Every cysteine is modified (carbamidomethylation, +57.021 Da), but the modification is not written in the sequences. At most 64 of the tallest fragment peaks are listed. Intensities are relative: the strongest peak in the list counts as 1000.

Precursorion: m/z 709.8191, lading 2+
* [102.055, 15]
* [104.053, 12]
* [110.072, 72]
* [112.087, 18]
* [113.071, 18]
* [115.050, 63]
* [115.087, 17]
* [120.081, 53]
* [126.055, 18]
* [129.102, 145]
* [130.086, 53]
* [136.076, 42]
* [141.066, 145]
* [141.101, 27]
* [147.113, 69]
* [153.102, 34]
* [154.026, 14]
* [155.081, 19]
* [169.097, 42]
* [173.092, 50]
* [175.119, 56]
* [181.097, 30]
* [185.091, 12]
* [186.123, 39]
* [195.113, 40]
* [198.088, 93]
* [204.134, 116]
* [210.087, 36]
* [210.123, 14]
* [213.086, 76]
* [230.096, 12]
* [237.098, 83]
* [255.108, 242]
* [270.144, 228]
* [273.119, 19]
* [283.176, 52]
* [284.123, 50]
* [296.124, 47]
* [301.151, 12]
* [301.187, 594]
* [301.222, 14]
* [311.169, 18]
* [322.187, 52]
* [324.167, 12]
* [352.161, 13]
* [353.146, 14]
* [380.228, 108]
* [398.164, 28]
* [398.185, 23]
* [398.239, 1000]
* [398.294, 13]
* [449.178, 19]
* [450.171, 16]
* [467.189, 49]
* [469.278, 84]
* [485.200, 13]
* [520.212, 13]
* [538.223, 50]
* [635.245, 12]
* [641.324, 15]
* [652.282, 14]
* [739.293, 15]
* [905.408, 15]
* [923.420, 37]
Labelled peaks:
m/z 398.239: y4
m/z 301.187: y3
m/z 255.108: b4-H2O
m/z 129.102: y1-H2O
m/z 204.134: y2
m/z 380.228: y4-H2O
m/z 469.278: y5
m/z 213.086: internal-PD
m/z 147.113: y1
m/z 115.050: b2
m/z 130.086: y1-NH3
m/z 283.176: y3-H2O
m/z 284.123: internal-PDA
m/z 538.223: b7-H2O
m/z 467.189: b6-H2O
m/z 169.097: internal-AP
m/z 195.113: internal-PP
m/z 186.123: y2-H2O
m/z 923.420: b11-H3PO4
m/z 398.164: internal-PDAN
m/z 141.101: internal-AP-CO
m/z 449.178: internal-S(+79.97)LAP
m/z 155.081: internal-PG
m/z 273.119: b4
m/z 352.161: b5-H2O
m/z 485.200: b6
m/z 185.091: internal-PD-CO
Peptide matches:
1. GGGTPDANS(+79.97)LAPPGK | 55%
2. GGGT(+79.97)PDANSLAPPGK | 45%
From protein: Pygopus homolog 2 (PYGO2, Q9BRQ0)
Protein positions: 299-313
Precursor neutral mass: 1417.624 Da

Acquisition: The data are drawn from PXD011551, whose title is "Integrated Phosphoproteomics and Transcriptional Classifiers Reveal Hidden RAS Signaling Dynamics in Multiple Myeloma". The biological material was derived from Homo sapiens. Sample conditions: health: multiple myeloma; strain: MM.1S; extract: phosphopeptide enrichment (Fe3+-IMAC). The peptides result from digestion with trypsin. Note that the data were acquired on Q Exactive Plus with HCD fragmentation.